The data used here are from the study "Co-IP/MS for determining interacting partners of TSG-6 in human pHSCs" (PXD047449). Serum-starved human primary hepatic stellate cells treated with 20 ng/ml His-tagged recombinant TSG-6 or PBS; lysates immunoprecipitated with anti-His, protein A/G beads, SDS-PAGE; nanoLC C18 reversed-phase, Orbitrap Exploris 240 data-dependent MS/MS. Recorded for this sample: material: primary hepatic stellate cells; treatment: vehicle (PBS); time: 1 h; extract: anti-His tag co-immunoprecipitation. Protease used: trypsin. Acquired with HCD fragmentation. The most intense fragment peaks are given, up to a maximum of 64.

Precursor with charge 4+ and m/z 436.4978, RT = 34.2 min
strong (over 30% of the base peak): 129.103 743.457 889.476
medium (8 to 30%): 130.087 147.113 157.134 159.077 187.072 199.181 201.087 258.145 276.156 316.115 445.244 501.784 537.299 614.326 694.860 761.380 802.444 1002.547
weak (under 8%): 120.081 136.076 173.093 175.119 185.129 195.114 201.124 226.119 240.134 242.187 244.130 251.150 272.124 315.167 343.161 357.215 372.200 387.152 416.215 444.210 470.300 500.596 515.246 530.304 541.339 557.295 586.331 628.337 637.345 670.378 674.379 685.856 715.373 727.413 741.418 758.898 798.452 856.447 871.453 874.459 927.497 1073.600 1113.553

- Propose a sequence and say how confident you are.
  LLKDAEALSQRLEEK
How sure: high, 99%
Other contenders: none in contention

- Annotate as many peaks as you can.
  y1-H2O 129.103; y1-NH3 130.087; y1 147.113; a2 199.181; y2-H2O 258.145; internal AEA 272.124; y2 276.156; internal KDA 315.167; internal DAE 316.115; internal LKD 357.215; internal SQR 372.200; internal DAEA 387.152; internal KDAE 444.210; y7++ 445.244; b4 470.300; y8++ 501.784; y9++ 537.299; b5 541.339; y11-H2O++ 628.337; y11++ 637.345; b6 670.378; y5 674.379; y12-H2O++ 685.856; y12++ 694.860; b7 741.418; y13++ 758.898; y6 802.444; y7-H2O 871.453; y7 889.476; y8 1002.547; y9 1073.600